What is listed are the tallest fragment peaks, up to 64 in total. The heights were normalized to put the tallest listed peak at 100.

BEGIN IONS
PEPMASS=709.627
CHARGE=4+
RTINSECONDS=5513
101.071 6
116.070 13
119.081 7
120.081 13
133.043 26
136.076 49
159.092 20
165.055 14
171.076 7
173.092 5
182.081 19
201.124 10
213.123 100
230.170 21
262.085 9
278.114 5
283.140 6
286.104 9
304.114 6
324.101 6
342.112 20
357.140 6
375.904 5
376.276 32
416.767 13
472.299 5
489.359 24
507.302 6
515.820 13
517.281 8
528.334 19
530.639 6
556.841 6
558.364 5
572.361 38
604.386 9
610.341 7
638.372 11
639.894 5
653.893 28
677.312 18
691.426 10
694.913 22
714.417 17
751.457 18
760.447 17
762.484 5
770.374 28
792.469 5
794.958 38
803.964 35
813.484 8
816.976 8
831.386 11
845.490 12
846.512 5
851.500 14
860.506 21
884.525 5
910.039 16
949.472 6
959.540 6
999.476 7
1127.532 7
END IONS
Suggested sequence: (+229.16)-STGK(+229.16)PTLYNVSLVLSDTASTC(+57.02)Y (confidence 90%)
Mods: a TMT 6/10/11-plex tag on the N-terminus, a TMT 6/10/11-plex tag on K4 and carbamidomethylation on C21 | Share of listed intensity explained: 41% | Bond coverage: 10 of 21 | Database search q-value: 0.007 | Organism: Canis lupus | Order not fixed by the main ion series: S1-K4, P5-T6, N9-V10, L14-T20
Peak identities:
182.081	y1
342.112	y2
416.767	b4^2+
515.820	b6^2+
572.361	b7^2+
653.893	b8^2+
760.447	b10^2+
803.964	b11^2+
860.506	b12^2+
910.039	b13^2+
324.101	y2-18
507.302	b6-17^2+
794.958	b11-18^2+
851.500	b12-18^2+
286.104	int SDT-18
304.114	int SDT
133.043	imm. C(cam)
136.076	imm. Y
230.170	intact tag

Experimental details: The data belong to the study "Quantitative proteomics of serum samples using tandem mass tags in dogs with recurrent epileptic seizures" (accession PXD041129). Sample origin: Canis lupus. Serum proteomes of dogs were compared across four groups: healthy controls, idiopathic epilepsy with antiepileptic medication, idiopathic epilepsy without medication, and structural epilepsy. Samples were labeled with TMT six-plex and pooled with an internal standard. Conditions of this sample: material: serum. Protease: trypsin. The data come from Q Exactive.